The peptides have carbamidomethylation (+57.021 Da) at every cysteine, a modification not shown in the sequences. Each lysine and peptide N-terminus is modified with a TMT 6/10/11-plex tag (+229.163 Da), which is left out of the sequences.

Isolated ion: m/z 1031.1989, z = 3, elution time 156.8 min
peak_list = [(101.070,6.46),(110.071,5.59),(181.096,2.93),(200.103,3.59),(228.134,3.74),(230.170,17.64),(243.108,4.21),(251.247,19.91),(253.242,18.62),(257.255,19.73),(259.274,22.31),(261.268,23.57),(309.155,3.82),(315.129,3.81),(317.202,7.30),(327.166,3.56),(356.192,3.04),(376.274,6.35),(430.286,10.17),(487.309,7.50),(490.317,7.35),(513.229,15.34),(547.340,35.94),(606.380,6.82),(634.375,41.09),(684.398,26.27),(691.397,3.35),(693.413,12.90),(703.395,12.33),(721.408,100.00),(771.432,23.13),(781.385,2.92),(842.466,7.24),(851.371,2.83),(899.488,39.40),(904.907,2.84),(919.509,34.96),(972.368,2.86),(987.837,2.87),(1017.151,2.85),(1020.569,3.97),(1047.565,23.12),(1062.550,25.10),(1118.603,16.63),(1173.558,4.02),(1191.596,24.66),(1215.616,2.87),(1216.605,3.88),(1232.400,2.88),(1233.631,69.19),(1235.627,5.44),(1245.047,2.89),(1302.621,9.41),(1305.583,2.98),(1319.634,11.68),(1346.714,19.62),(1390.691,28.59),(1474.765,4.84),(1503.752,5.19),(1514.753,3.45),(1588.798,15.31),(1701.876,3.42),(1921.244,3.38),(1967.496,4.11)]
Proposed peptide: SIGFSPTQADLQNIAQEYGASHGNK
Certainty: 99%
Mods: only the fixed ones
Monoisotopic mass: 3090.5776 Da
Matched intensity: 78%
Order not shown by the fragments: P6-T7, N13-I14, A15-Q16
Peak labels: b5 = 721.408, b10 = 1233.631, b4 = 634.375, y7 = 899.488, y3 = 547.340, b7 = 919.509, y11 = 1390.691, y4 = 684.398, y8 = 1062.550, y9 = 1191.596, y5 = 771.432, b8 = 1047.565, b11 = 1346.714, tag ion = 230.170, b9 = 1118.603, internal-PTQAD = 513.229, a5 = 693.413, b5-H2O = 703.395, b2 = 430.286, y10-NH3 = 1302.621, b3 = 487.309, y2 = 490.317, b1 = 317.202, y6 = 842.466, a4 = 606.380, Imm-Q = 101.070, y1 = 376.274, Imm-H = 110.071, b12 = 1474.765, internal-QN = 243.108, b10-NH3 = 1216.605, internal-PTQ-H2O = 309.155, internal-QAD = 315.129, internal-NI = 228.134, internal-QA = 200.103, internal-PTQ = 327.166, internal-LQN = 356.192, b10-H2O = 1215.616

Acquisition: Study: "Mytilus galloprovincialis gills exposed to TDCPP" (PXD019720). Source species: Mytilus galloprovincialis. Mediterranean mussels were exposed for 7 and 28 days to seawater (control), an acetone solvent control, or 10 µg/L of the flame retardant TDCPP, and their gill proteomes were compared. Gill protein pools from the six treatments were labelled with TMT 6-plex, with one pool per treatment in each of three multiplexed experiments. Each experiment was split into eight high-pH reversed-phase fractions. The protein sample was treated with trypsin for digestion. Run on LTQ Orbitrap Elite.